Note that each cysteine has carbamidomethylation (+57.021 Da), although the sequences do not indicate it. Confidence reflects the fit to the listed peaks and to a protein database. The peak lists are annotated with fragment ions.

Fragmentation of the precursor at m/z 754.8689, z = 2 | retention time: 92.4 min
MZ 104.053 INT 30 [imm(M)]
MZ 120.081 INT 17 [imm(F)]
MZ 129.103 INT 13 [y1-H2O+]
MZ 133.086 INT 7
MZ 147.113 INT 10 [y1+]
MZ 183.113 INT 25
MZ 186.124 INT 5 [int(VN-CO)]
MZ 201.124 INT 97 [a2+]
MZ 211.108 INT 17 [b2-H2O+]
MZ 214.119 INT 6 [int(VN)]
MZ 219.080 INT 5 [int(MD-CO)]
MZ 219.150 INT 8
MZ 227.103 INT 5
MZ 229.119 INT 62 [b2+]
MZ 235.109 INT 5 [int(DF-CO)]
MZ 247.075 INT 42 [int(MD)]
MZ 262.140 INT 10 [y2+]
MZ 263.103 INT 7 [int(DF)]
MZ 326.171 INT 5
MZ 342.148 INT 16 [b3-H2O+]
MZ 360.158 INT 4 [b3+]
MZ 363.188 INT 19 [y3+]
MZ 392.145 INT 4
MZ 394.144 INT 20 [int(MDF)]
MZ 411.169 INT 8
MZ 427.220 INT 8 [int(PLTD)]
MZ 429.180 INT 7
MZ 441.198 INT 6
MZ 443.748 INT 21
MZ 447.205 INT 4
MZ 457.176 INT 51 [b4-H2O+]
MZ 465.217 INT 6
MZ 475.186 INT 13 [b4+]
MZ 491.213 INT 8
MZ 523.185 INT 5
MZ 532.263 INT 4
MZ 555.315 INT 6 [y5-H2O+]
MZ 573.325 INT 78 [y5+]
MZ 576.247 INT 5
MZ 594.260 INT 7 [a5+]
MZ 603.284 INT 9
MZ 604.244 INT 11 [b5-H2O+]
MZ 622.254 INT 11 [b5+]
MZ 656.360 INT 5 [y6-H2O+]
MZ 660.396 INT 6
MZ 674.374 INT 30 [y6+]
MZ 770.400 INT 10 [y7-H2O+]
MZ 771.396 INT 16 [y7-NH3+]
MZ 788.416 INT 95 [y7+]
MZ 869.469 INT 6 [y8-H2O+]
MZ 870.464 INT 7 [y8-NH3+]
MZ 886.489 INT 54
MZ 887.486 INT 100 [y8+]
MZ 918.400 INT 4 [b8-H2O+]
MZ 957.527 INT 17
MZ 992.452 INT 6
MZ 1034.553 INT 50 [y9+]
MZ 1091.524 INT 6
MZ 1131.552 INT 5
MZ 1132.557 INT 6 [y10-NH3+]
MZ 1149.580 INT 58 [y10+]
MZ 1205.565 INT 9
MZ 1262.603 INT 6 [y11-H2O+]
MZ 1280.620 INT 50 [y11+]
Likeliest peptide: EVMDFVNTPLTDK
Estimated confidence: 99%
Error: +0.3 ppm | Explained intensity: 81% | Backbone bonds with an ion: 10 of 12 | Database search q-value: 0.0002 | Protein match: RNA polymerase-associated protein RTF1 (RTF1, P53064) | Taxon: Saccharomyces cerevisiae

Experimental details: This one is from Saccharomyces cerevisiae. Experimental condition: treatment: anti-FLAG pull-down (bait Xrn1-FLAG); extract: SDS-PAGE in-gel tryptic digest. The protease here was trypsin. Instrument: Q Exactive; fragmentation: HCD.